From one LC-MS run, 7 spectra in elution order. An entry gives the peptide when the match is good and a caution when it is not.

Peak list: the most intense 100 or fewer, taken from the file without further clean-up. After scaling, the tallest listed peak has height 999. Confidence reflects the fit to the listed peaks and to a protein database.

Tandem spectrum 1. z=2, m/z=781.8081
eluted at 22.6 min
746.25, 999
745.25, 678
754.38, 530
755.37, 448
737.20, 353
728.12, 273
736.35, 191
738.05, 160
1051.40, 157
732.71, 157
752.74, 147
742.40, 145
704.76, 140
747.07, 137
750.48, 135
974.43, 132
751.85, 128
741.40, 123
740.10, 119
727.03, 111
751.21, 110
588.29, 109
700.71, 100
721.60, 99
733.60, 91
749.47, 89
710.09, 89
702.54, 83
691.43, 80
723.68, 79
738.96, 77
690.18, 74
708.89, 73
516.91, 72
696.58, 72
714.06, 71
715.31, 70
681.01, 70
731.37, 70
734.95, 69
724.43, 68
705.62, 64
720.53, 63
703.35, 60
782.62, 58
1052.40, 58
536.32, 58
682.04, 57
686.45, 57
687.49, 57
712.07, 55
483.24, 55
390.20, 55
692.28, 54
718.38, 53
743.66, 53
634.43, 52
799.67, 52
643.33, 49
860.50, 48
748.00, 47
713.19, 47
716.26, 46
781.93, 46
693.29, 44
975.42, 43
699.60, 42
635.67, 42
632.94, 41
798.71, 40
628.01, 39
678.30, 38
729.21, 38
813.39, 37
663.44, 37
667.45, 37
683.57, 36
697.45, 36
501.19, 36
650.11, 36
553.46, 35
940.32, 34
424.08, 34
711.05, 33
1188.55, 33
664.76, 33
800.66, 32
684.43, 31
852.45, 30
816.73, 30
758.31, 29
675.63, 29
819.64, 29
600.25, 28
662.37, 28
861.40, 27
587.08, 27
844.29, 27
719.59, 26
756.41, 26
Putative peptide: MQN[Deamidated]HGYENPTY[Phospho]K
Estimated probability: 20%
Other candidates: MQNHGYENPTY[Phospho]K at M+1 (15%); MQ[Deamidated]NHGYENPTY[Phospho]K (5%)
A deamidated peptide is hard to tell from a heavier isotope of the unmodified one.
Precursor neutral mass: 1561.602 Da
Peak identities for the leading candidate: y8 (1051.40); y4 (588.29); y5 (702.54); y8+i (1052.40); y2 (390.20); y6-H2O (813.39); y9 (1188.55); b7-NH3 (844.29)

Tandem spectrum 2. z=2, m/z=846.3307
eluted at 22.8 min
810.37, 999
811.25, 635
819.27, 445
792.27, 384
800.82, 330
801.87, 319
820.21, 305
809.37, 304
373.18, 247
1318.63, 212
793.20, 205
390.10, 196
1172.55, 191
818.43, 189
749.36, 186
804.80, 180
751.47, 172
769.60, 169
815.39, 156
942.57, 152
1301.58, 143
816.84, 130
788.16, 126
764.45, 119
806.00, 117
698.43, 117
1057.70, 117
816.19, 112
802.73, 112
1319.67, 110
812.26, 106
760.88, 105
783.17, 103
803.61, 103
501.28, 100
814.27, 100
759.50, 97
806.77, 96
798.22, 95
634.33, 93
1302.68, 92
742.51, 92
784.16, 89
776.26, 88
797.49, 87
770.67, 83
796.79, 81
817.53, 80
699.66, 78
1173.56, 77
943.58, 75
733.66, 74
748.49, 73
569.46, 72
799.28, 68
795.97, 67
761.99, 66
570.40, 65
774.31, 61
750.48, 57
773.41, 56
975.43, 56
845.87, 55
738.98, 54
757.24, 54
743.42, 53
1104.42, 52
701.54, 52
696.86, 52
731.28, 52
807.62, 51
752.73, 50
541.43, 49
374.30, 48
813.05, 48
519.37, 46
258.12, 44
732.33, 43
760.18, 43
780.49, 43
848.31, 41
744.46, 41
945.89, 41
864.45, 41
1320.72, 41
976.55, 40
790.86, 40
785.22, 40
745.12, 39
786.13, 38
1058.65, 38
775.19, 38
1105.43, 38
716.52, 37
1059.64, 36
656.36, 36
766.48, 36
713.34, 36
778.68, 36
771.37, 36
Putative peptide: TRDPVEEDDDEY[Phospho]K at M+1
Estimated probability: 99%
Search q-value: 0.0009 | Precursor neutral mass: 1690.647 Da (M+1 peak)
Peak identities: b7-NH3 (810.37); b7-NH3+i (811.25); b7-H2O (809.37); b3 (373.18); y10 (1318.63); y2 (390.10); b10 (1172.55); y5 (749.36); b8 (942.57); b11 (1301.58); b6 (698.43); b9 (1057.70); y10+i (1319.67); y3-H2O (501.28); y4 (634.33); b11+i (1302.68); b10+i (1173.56); b8+i (943.58); b5 (569.46); y5+i (750.48); y7-H2O (975.43); y8-H2O (1104.42); y5-H2O (731.28); a5 (541.43); b3+i (374.30); y3 (519.37); b2 (258.12); y6 (864.45); y7-H2O+i (976.55); b9+i (1058.65)

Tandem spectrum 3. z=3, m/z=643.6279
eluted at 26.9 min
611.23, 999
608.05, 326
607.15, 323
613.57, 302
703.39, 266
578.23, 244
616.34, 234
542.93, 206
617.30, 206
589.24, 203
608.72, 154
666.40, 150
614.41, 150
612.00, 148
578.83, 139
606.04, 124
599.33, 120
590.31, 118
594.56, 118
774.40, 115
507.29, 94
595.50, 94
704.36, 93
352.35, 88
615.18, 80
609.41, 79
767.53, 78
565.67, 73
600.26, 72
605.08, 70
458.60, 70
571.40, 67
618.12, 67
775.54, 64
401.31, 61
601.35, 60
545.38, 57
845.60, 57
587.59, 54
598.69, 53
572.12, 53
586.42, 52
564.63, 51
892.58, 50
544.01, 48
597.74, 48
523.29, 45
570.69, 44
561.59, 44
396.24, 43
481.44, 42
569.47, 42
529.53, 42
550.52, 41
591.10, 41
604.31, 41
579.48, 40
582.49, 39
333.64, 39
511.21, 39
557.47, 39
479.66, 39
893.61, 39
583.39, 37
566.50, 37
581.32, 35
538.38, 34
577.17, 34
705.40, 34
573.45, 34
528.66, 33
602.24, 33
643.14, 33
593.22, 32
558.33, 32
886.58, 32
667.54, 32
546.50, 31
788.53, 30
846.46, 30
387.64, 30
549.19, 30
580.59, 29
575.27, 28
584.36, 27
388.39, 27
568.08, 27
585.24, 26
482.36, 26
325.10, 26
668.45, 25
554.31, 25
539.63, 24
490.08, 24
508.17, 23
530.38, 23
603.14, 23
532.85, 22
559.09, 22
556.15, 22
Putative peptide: APVQPQQS[Phospho]PAAAPGGTDEK
Estimated probability: 99%
Mass error: -3.0 ppm | Precursor neutral mass: 1927.862 Da
Peak identities: precursor-H3PO4³⁺ (611.23); b13-H3PO4²⁺ or b12²⁺ (613.57); y7 (703.39); b11²⁺ (578.23); b10²⁺ (542.93); y6-NH3 (589.24); y13-H3PO4²⁺ or y6 (606.04); y8 (774.40); y11²⁺ or b9²⁺ (507.29); y7+i (704.36); y7²⁺ (352.35); y8+i (775.54); b4 (396.24); y5 (549.19)

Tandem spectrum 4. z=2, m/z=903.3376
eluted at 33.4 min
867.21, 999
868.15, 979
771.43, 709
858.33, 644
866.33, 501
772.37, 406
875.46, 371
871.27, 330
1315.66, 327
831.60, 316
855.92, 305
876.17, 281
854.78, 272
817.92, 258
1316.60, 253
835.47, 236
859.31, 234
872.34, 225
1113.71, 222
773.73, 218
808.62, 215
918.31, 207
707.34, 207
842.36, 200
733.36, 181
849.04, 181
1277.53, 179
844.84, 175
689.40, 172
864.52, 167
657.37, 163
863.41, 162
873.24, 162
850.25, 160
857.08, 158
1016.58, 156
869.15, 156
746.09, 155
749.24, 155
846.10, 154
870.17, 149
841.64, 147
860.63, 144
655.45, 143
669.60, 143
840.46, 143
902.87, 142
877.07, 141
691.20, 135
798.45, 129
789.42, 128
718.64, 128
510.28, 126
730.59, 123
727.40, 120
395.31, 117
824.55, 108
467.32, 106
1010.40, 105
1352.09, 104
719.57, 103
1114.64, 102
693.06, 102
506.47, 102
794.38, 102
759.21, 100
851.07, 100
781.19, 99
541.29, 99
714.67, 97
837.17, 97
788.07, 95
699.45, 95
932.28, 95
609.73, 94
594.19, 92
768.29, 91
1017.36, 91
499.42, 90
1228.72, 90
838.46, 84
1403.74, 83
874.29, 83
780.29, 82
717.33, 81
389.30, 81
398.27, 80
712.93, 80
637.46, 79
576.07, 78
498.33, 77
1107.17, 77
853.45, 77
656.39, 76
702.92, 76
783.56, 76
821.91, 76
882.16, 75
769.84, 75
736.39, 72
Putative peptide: EADSSSDY[Phospho]VNM[Oxidation]DFTK at M+1
Estimated probability: 50%
Other candidates: EADSSS[Phospho]DYVNM[Oxidation]DFTK at M+1 (25%); EADS[Phospho]SSDYVNM[Oxidation]DFTK at M+1 (10%)
Positional isomers that this scan does not fully resolve.
Precursor neutral mass: 1804.661 Da (M+1 peak)
Peak identities for the leading candidate: y6 (771.43); y6+i (772.37); y10 (1315.66); y10+i (1316.60); y8 (1113.71); b11-H2O (1277.53); y5 (657.37); y4 (510.28); y3 (395.31); y8+i (1114.64); y9 (1228.72); y14²⁺ (838.46); y7-NH3 (853.45); y12-H2O²⁺ (736.39)

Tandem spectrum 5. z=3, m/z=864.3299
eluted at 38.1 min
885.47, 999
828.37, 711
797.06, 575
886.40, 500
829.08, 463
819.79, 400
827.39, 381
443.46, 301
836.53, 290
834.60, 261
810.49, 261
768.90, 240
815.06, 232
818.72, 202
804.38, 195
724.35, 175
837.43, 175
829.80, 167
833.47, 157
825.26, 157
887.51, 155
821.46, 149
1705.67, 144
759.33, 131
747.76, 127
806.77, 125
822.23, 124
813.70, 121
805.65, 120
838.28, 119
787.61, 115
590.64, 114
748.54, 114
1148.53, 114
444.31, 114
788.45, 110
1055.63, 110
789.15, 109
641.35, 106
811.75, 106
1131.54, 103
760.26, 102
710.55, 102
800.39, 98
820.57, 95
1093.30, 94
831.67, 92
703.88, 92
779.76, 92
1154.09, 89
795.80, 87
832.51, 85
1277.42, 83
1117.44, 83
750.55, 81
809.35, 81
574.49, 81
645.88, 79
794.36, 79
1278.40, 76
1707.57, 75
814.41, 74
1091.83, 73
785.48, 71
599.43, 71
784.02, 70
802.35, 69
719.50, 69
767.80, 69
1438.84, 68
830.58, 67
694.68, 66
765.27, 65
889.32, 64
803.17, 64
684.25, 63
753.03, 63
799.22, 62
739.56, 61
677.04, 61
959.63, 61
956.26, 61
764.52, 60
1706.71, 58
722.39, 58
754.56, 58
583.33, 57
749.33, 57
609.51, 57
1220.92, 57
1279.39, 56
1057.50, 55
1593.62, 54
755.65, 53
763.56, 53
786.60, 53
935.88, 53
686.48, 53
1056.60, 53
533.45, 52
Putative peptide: QASAS[Phospho]YDSEEEEEGLPM[Oxidation]SYDEK at M+1
Estimated probability: 40%
Other candidates: QAS[Phospho]ASYDSEEEEEGLPM[Oxidation]SYDEK at M+1 (30%); QASASY[Phospho]DSEEEEEGLPM[Oxidation]SYDEK at M+1 (5%)
Positional isomers that this scan does not fully resolve.
Precursor neutral mass: 2589.968 Da (M+1 peak)
Peak identities for the leading candidate: y7 (885.47); b14²⁺ (797.06); y7+i (886.40); y7²⁺ (443.46); b15-H3PO4²⁺ (804.38); b15 (1705.67); b13-H2O²⁺ (759.33); b14-H3PO4²⁺ (747.76); b10 (1148.53); y9 (1055.63); y5 (641.35); precursor-H3PO4³⁺ (831.67); b12²⁺ (703.88); b11 (1277.42); b11+i (1278.40); b13-H3PO4²⁺ (719.50); b12-H2O²⁺ (694.68); b15+i (1706.71); y9+i (1056.60)

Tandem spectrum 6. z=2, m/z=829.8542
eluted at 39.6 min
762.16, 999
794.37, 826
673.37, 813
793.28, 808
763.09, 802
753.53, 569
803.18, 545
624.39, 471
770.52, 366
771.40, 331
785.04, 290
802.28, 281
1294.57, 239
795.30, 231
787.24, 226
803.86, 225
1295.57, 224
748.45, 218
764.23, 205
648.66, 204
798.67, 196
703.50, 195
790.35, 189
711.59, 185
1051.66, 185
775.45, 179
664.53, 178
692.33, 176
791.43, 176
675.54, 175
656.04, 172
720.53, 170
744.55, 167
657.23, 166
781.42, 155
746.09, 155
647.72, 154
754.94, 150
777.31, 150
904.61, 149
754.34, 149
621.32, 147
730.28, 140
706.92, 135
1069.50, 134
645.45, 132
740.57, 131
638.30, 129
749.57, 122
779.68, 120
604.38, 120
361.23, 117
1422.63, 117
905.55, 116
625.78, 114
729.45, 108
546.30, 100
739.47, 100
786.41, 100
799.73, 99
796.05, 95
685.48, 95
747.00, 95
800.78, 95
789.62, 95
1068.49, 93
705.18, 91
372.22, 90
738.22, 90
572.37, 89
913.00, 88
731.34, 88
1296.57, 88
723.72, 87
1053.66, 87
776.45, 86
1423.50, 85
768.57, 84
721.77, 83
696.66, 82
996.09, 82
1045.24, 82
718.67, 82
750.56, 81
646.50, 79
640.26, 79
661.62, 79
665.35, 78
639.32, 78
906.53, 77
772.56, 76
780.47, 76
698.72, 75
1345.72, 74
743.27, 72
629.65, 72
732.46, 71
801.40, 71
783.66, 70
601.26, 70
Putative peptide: QNHLQADN[Deamidated]FY[Phospho]QTV
Estimated probability: 25%
Other candidates: QNHLQADNFY[Phospho]QTV at M+1 (25%)
A deamidated peptide is hard to tell from a heavier isotope of the unmodified one.
Precursor neutral mass: 1657.694 Da
Peak identities for the leading candidate: b10-H2O (1294.57); b10-H2O+i (1295.57); b7-NH3 (790.35); b6 (692.33); b5 (621.32); b9 (1069.50); b5-NH3 (604.38); b11-H2O (1422.63)

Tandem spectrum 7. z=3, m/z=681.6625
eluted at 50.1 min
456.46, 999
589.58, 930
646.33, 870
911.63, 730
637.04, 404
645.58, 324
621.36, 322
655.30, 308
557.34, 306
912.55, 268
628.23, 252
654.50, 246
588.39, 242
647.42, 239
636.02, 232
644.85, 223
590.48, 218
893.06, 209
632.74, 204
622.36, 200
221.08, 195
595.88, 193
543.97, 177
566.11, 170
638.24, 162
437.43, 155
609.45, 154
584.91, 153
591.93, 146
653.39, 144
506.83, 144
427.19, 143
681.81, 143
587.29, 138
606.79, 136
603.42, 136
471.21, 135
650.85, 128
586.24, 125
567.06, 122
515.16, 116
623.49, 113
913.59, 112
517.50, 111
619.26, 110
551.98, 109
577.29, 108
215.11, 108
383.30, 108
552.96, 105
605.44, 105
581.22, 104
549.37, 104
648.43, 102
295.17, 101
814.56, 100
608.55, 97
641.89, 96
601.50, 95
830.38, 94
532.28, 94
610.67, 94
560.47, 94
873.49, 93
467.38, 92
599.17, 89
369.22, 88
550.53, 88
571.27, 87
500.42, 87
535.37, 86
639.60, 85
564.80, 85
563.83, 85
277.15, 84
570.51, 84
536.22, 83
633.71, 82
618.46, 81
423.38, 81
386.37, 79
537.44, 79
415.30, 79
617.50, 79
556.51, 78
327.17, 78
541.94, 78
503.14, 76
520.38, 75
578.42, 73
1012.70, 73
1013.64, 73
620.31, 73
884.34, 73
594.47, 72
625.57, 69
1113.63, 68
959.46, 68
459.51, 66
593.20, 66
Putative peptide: EEPPS[Phospho]PIEATPPQSLLEK at M+1
Estimated probability: 85%
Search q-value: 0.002 | Precursor neutral mass: 2041.966 Da (M+1 peak)
Peak identities: y8²⁺ (456.46); y5 (589.58); y8 (911.63); b10-H2O²⁺ (557.34); y8+i (912.55); y5+i (590.48); b11-H3PO4²⁺ or b10²⁺ (566.11); y9²⁺ or b9-H2O²⁺ (506.83); y11²⁺ (606.79); b10-H3PO4²⁺ (517.50); b6-H3PO4 (619.26); y7 (814.56); b7 (830.38); y9 (1012.70); b8 (959.46)

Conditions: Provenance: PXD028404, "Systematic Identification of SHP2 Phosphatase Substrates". This one is from Homo sapiens. Sample conditions: strain: HEK293 SHP2 knockout; material: cells; genotype: wild-type SHP2; treatment: EGF; extract: global, PT66 phosphotyrosine antibody and PolyMAC enrichment. The peptides result from digestion with trypsin. Precursors were fragmented using CID; instrument: LTQ Orbitrap Velos. MS2 resolution: low (0.5 m/z tolerance).